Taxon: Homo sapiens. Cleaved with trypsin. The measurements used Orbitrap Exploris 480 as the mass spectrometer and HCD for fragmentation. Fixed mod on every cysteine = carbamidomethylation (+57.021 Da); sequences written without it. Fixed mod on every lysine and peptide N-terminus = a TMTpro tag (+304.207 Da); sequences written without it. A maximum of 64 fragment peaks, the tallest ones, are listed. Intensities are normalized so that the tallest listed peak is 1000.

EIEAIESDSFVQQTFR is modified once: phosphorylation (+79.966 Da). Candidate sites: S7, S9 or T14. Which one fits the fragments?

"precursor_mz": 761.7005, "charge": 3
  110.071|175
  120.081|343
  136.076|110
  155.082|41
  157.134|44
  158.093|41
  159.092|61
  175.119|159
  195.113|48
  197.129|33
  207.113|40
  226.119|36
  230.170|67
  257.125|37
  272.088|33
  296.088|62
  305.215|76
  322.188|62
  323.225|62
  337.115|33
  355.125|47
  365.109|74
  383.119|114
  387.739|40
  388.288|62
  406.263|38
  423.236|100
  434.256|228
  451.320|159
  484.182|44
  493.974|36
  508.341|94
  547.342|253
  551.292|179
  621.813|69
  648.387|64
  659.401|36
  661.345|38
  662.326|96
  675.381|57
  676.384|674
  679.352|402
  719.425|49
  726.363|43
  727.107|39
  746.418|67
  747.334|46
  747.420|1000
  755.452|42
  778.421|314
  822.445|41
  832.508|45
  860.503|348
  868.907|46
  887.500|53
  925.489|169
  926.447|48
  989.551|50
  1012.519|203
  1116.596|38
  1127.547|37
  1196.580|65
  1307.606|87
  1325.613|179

The modification sits at S7, so the peptide is EIEAIES[+79.9663]DSFVQQTFR. With the modification on S7 there is a fit to y8 at 1012.519 and y9 at 1127.547; with it on S9 there is not. For y5 at 679.352, y6 at 778.421 and y8 at 1012.519, S7 gives a match and placement on T14 gives none.

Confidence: almost certain
What each peak is:
y1	175.119
y2	322.188
y3	423.236
y4	551.292
y5	679.352
y6	778.421
y7	925.489
y8	1012.519
y9	1127.547
b1	434.256
b2	547.342
b3	676.384
b4	747.420
b5	860.503
b6	989.551
y1-NH3	158.093
y5-H2O	661.345
y5-NH3	662.326
y10-H3PO4	1196.580
y11-H3PO4	1325.613
a1	406.263
a3	648.387
a4	719.425
a5	832.508
internal QQ	257.125
immonium F	120.081
tag ion	305.215